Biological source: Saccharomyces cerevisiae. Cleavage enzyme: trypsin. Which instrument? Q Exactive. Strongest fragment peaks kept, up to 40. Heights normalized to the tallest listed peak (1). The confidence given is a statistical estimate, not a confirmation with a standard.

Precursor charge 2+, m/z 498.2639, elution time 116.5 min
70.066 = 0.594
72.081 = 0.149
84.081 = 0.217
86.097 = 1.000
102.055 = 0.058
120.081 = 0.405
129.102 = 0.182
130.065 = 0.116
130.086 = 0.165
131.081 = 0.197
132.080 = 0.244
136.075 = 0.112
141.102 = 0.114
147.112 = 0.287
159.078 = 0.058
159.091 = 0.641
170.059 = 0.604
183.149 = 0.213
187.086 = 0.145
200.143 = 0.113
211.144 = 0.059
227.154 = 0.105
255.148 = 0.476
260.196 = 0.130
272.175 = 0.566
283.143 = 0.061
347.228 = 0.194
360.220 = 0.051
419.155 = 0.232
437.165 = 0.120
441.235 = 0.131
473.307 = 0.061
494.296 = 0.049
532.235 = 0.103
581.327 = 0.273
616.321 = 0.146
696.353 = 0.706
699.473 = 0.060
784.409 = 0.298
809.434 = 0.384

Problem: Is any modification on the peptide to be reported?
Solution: Negative.

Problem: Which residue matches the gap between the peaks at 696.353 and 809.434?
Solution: The difference is 113.081, which corresponds to leucine or isoleucine (L/I), residue mass 113.084.

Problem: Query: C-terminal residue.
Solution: K, lysine.

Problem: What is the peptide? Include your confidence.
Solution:
* WIDSFSIK (firm, 99%)

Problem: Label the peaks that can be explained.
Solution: Imm-K-NH3 84.081; Imm-L/I 86.097; Imm-F 120.081; y1-H2O 129.102; y1-NH3 130.086; y1 147.112; Imm-W 159.091; y2 260.196; a2 272.175; y3 347.228; int. DSFS 437.165; y4 494.296; y5 581.327; y6 696.353; y7 809.434

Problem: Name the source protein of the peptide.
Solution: High osmolarity signaling protein SHO1 (SHO1, P40073), residues 154 to 161.

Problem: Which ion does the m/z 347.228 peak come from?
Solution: The peak at m/z 347.228 is y3: the last 3 residues (SIK), charge 1+.